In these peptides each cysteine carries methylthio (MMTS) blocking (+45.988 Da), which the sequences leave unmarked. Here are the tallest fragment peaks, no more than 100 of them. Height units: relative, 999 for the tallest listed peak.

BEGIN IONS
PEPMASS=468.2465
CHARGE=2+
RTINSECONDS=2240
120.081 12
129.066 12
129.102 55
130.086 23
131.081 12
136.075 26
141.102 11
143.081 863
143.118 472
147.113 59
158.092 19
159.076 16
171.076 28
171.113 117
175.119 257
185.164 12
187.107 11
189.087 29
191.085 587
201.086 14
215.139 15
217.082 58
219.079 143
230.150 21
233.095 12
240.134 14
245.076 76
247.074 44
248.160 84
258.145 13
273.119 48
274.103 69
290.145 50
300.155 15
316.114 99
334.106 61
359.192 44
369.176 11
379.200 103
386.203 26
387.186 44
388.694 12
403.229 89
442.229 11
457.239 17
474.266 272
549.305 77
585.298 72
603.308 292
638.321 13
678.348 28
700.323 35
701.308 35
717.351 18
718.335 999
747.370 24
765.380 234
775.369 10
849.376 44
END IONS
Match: AVSEGIMTK (prob. 0.99)
Modifications: none
Chemical formula: C39H70N10O14S
Intensity explained: 25%
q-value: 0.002
Neutral mass: 934.478 Da
Termini: one end was not made by the enzyme
Residues whose order the peaks leave open: A1-V2, G5-I6
What each peak is: [(129.10, "y1-H2O"), (130.09, "y1-NH3"), (143.12, "a2"), (147.11, "y1"), (171.11, "b2"), (230.15, "a3"), (240.13, "b3-H2O"), (248.16, "y2"), (258.15, "b3"), (274.10, "internal SEG"), (300.16, "internal EGI"), (359.19, "a4"), (369.18, "b4-H2O"), (379.20, "y3"), (387.19, "b4"), (549.31, "y5"), (678.35, "y6"), (747.37, "y7-H2O"), (765.38, "y7")]

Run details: The biological material was derived from Marchantia polymorpha. The proteins underwent trypsin digestion. Spectra were acquired by HCD fragmentation; the instrument was Orbitrap Exploris 480.